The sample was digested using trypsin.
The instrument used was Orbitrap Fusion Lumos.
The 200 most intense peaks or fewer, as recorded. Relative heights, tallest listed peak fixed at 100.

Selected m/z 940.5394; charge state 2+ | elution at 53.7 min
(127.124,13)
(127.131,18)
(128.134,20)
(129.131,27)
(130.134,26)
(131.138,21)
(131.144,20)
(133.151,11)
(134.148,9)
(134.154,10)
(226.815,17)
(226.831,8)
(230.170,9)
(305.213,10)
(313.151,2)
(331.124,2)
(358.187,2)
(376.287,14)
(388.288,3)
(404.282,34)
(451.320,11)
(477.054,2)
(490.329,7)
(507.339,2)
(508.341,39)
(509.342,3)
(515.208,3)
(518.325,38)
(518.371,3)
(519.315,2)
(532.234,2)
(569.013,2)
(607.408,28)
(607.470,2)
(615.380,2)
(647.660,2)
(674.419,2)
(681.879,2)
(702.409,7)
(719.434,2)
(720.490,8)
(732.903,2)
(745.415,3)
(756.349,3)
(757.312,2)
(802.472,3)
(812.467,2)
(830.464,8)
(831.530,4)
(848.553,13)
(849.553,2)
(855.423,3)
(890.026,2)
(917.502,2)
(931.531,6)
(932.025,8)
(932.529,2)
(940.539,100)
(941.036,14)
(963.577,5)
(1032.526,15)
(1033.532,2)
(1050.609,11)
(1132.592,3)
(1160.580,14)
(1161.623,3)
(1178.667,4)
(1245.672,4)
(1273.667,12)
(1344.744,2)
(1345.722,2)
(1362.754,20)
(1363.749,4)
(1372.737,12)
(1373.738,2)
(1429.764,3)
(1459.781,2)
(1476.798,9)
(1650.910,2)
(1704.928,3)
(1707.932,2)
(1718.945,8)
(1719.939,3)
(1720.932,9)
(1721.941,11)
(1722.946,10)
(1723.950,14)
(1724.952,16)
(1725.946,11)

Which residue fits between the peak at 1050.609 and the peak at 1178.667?
The observed gap, 128.058, agrees with the residue mass of glutamine (Q), 128.059.

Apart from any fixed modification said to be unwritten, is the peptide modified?
Yes, list a TMTpro tag on the N-terminus and a TMTpro tag on K12.

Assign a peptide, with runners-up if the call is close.
- (+304.21)-VNPSQSDQIVGK(+304.21), almost certain, 99%

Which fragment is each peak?
127.124: tag reporter | 127.131: tag reporter | 128.134: tag reporter | 129.131: tag reporter | 130.134: tag reporter | 131.138: tag reporter | 131.144: tag reporter | 133.151: tag reporter | 134.148: tag reporter | 134.154: tag reporter | 305.213: cleaved tag | 313.151: internal PSQ | 331.124: internal QSD | 376.287: a1 | 404.282: b1 | 451.320: y1 | 490.329: a2 | 508.341: y2 | 509.342: y2 iso1 | 515.208: internal PSQSD | 518.325: b2 | 607.408: y3 | 615.380: b3 | 674.419: a4 | 681.879: y10++ | 702.409: b4 | 720.490: y4 | 802.472: a5 | 830.464: b5 | 831.530: y5-NH3 | 848.553: y5 | 849.553: y5 iso1 | 917.502: b6 | 931.531: prec-H2O++ | 932.025: prec-NH3++ | 932.529: prec-NH3++ iso1 | 940.539: prec++ | 941.036: prec++ iso1 | 963.577: y6 | 1032.526: b7 | 1033.532: b7 iso1 | 1050.609: y7 | 1132.592: a8 | 1160.580: b8 | 1178.667: y8 | 1245.672: a9 | 1273.667: b9 | 1344.744: y10-H2O | 1345.722: y10-NH3 | 1362.754: y10 | 1363.749: y10 iso1 | 1372.737: b10 | 1373.738: b10 iso1 | 1429.764: b11 | 1459.781: y11-NH3 | 1476.798: y11

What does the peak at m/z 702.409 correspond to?
The ion b4 gives the peak at m/z 702.409; it corresponds to the first 4 residues (VNPS), charge 1+.

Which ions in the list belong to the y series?
y1, y2, y3, y4, y5, y6, y7, y8, y10 and y11.

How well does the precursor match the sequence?
A theoretical m/z of 940.5403 puts the error at -0.9 ppm.